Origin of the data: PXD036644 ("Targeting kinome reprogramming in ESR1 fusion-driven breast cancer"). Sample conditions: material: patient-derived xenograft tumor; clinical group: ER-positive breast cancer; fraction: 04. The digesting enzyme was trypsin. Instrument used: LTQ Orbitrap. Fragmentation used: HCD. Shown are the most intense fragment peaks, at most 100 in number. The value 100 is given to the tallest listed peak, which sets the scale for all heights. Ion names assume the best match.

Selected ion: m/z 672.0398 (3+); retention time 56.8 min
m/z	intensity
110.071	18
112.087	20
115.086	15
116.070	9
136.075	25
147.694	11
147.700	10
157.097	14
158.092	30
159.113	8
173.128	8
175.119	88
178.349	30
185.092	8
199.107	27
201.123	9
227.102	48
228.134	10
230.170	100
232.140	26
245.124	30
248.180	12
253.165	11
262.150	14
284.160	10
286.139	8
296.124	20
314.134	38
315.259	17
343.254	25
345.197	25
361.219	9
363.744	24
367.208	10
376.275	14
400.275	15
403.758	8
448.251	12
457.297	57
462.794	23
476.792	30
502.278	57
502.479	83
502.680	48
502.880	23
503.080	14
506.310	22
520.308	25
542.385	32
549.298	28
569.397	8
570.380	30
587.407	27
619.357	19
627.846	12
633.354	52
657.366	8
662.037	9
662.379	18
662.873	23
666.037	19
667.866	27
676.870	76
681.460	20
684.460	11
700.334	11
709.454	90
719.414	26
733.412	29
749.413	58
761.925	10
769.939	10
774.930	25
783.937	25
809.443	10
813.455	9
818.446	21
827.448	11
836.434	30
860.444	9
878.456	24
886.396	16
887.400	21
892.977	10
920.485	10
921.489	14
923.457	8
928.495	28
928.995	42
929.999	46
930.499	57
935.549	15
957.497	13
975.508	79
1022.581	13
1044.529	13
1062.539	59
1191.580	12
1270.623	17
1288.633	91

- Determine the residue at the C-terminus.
  Arginine, R.

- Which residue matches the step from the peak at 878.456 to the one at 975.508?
  The separation is 97.052, consistent with proline (P) at residue mass 97.053.

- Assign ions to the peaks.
  175.119 = y1 +R, 262.150 = y2 +S, 361.219 = y3 +V, 448.251 = y4 +S, 549.298 = y5 +T, 662.379 = y6 +L, 749.413 = y7 +S, 878.456 = y8 +E, 975.508 = y9 +P, 1062.539 = y10 +S, 1191.580 = y11 +E, 1288.633 = y12 +P, 836.434 = y16(2+), 343.254 = b1 +(+229.16)-L, 400.275 = b2 +G, 457.297 = b3 +G, 570.380 = b4 +L, 363.744 = b5(2+) +R, 476.792 = b7(2+) +PE, 520.308 = b8(2+) +S, 633.354 = b10(2+) +PE, 676.870 = b11(2+) +S, 733.412 = b12(2+) +L, 783.937 = b13(2+) +T, 827.448 = b14(2+) +S, 158.092 = y1-NH3, 245.124 = y2-NH3, 860.444 = y8-H2O, 957.497 = y9-H2O, 1044.529 = y10-H2O, 1270.623 = y12-H2O, 709.454 = b5-NH3, 403.758 = b6-NH3(2+), 935.549 = b7-NH3, 1022.581 = b8-NH3, 667.866 = b11-H2O(2+), 774.930 = b13-H2O(2+), 818.446 = b14-H2O(2+), 315.259 = a1, 542.385 = a4, 666.037 = precursor-H2O(3+), 157.097 = internal-SP-CO, 173.128 = internal-SL-CO, 185.092 = internal-SP, 199.107 = internal-PE-CO, 201.123 = internal-SL, 227.102 = internal-PE, 228.134 = internal-GGL, 296.124 = internal-PES-H2O, 314.134 = internal-PES, 112.087 = imm. R-NH3, 230.170 = cleaved tag

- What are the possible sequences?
  (+229.16)-LGGLRPESPESLTSVSR (confidence 99%)

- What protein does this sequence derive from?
  Coiled-coil domain-containing protein 86 (CCDC86, Q9H6F5, Homo sapiens), residues 11 to 27.